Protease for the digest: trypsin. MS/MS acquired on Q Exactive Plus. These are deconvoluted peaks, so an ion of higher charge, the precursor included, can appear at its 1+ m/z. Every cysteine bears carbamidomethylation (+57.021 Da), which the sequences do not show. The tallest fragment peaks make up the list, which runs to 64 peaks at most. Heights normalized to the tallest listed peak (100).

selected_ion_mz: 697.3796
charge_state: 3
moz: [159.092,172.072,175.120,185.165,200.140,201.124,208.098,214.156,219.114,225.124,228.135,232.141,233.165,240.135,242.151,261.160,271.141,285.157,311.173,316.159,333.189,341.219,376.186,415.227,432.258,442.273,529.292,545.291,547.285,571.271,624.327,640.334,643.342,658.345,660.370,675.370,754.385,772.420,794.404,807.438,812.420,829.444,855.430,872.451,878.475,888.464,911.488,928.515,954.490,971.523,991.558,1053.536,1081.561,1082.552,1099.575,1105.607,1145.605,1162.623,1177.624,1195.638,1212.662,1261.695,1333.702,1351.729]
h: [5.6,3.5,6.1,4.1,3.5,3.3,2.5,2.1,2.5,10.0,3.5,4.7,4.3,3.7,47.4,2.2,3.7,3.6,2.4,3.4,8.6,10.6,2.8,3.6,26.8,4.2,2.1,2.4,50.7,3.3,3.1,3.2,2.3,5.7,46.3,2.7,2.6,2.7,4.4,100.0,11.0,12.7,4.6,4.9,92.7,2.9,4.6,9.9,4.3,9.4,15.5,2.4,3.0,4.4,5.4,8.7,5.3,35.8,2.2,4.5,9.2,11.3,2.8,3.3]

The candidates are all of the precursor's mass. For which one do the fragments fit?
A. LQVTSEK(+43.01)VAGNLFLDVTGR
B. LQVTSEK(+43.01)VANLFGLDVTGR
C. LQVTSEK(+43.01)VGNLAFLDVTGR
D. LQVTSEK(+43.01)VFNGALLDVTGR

LQVTSEK(+43.01)VGNLAFLDVTGR, option C.

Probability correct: 90%
Assignments:
mz,ion
172.072,int GN
175.120,y1+
200.140,int QV-CO
201.124,int VT
214.156,a2+
219.114,int AF
225.124,b2-NH3+
228.135,int QV
232.141,y2+
233.165,int FL-CO
242.151,b2+
261.160,int FL
271.141,int VGN
285.157,int GNL
316.159,y3-NH3+
333.189,y3+
341.219,b3+
376.186,int FLD
415.227,b7++
432.258,y4+
547.285,y5+
640.334,b6-H2O+
643.342,y6-NH3+
658.345,b6+
660.370,y6+
807.438,y7+
812.420,b7-NH3+
829.444,b7+
878.475,y8+
911.488,b8-NH3+
928.515,b8+
991.558,y9+
1081.561,b10-H2O+
1082.552,b10-NH3+
1099.575,b10+
1105.607,y10+
1145.605,y11-NH3+
1162.623,y11+
1195.638,b11-NH3+
1212.662,b11+
1261.695,y12+